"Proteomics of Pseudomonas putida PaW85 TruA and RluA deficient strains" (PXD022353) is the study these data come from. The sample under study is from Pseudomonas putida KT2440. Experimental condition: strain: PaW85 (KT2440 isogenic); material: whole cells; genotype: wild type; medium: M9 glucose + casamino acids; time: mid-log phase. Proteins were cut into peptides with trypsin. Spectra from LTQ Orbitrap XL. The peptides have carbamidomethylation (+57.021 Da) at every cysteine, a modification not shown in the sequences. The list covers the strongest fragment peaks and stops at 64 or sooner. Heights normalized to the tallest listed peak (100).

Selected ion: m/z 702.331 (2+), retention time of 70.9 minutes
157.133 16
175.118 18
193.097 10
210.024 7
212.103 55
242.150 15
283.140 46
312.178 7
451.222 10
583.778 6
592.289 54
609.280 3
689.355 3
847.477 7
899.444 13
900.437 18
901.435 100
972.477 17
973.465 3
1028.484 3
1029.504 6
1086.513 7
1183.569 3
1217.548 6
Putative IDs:
1. GYPNAPDANTVER (confidence 0.99)
Modified residues: none
Theoretical neutral mass: 1402.6477 Da
Share of listed intensity explained: 76%
Bonds covered: 6 of 12
Protein match: Metal-pseudopaline receptor CntO (PP_3155, Q88I46)
Taxon: Pseudomonas putida
Observed mass: 1402.647 Da
Order taken from the database: G1-Y2, P6-D7, A8-E12
Fragment ions:
157.133 16 ?
175.118 18 y1
193.097 10 a2
210.024 7 ?
212.103 55 internal PN
242.150 15 ?
283.140 46 internal PNA
312.178 7 ?
451.222 10 y8++
583.778 6 y11-NH3++
592.289 54 y11++
609.280 3 ?
689.355 3 y6
847.477 7 ?
899.444 13 ?
900.437 18 ?
901.435 100 y8
972.477 17 y9
973.465 3 ?
1028.484 3 ?
1029.504 6 ?
1086.513 7 y10
1183.569 3 y11
1217.548 6 ?